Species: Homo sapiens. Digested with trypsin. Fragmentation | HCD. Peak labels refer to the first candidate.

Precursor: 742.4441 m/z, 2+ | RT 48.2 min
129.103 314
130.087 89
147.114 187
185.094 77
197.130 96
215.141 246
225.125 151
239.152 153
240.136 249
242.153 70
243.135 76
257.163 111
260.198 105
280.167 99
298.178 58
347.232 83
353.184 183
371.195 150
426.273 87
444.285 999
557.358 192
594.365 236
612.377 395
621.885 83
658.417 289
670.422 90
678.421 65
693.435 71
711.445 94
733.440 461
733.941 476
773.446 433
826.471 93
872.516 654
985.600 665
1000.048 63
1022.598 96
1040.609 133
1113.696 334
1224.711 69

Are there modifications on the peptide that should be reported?
None.

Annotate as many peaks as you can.
y1	147.114
y2	260.198
y3	347.232
y4	444.285
y6	658.417
y7	773.446
y8	872.516
y9	985.600
y10	1113.696
b2	243.135
b3	371.195
b5	612.377
b6	711.445
b7	826.471
b9	1040.609
y1-H2O	129.103
y1-NH3	130.087
y4-H2O	426.273
b2-H2O	225.125
b3-H2O	353.184
b5-H2O	594.365
b6-H2O	693.435
b9-H2O	1022.598
a2	215.141
precursor-H2O++	733.440
int. PS	185.094
int. LQ	242.153
int. QK	257.163
int. LPS-H2O	280.167
int. LPS	298.178
precursor-H2O++ 13C	733.941

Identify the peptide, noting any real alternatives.
1) ELQKLVDTLPSIK, near certain